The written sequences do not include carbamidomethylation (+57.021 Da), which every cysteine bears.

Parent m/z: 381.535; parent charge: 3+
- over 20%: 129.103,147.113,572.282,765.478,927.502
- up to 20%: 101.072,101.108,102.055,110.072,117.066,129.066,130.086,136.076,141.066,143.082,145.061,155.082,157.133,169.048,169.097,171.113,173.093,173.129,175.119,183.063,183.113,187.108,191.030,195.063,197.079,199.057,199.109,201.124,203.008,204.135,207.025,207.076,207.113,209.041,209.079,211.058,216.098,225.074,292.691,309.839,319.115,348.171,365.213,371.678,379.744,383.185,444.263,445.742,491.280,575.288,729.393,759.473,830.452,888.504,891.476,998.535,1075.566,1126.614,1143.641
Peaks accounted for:
129.103 y1-H2O
927.502 y10
147.113 y1
145.061 b2
130.086 y1-NH3
309.839 y10+++
187.108 y2-NH3
830.452 y9
998.535 y11
216.098 b3
204.135 y2
101.108 K immonium
117.066 a2
Peptide call: SGAPTAGPGSRGK
Posterior probability: 99%
PTMs: none
Monoisotopic mass: 1141.5840 Da
Matched intensity: 33%
Cleavages seen: 5 of 12
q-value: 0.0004
Protein's organism: Mus musculus
Precursor neutral mass: 1141.583 Da
Stretches of unproven order: S1-G2, T5-R11

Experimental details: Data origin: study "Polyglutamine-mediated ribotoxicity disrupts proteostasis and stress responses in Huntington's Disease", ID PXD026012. The study covers Homo sapiens and Mus musculus. Conditions of this sample: method: HCD, Orbitrap MS/MS peak list (MaxQuant). The proteins had been digested by trypsin. Charge deconvolution was applied to those fragments whose charge was readable.